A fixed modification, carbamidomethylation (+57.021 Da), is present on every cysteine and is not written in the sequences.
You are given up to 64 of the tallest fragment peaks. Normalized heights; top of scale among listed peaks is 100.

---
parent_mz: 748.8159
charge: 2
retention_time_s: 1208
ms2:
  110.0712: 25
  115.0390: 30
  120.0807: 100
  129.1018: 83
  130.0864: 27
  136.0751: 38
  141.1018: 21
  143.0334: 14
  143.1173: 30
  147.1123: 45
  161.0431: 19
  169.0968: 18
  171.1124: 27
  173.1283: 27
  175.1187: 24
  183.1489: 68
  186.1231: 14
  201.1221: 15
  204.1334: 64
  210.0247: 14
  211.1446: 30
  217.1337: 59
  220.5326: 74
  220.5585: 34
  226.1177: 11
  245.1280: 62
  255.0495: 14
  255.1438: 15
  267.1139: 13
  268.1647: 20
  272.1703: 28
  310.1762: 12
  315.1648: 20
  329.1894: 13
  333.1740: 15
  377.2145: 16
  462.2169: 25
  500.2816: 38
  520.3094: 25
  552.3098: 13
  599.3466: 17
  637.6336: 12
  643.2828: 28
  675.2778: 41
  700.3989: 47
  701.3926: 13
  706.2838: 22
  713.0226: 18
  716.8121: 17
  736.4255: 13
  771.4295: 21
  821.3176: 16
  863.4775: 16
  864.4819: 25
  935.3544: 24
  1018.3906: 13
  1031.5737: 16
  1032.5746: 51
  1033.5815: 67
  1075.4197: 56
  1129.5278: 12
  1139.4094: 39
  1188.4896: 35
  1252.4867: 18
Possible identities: {"FPLGM(ox)NDEDEEGK": "firm"}
Modifications: oxidation on M5 | Bond coverage: 10 of 12 | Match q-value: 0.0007 | Measured neutral mass: 1495.617 Da | Stretches of unproven order: G4-M5, E8-D9
Annotated peaks:
147.1123,y1
204.1334,y2
333.1740,y3
462.2169,y4
706.2838,y6
821.3176,y7
935.3544,y8
1139.4094,y10
1252.4867,y11
675.2778,y12^2
245.1280,b2
129.1018,y1-H2O
130.0864,y1-NH3
186.1231,y2-H2O
315.1648,y3-H2O
1018.3906,y9-CH4SO
1075.4197,y10-CH4SO
1188.4896,y11-CH4SO
217.1337,a2
716.8121,p-CH4SO^2
268.1647,PLG internal
120.0807,imm. F

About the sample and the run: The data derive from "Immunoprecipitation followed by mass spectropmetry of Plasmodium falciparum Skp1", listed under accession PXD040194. Organism of origin: Plasmodium falciparum 3D7. The protease here was trypsin. These are HCD spectra acquired on Q Exactive HF.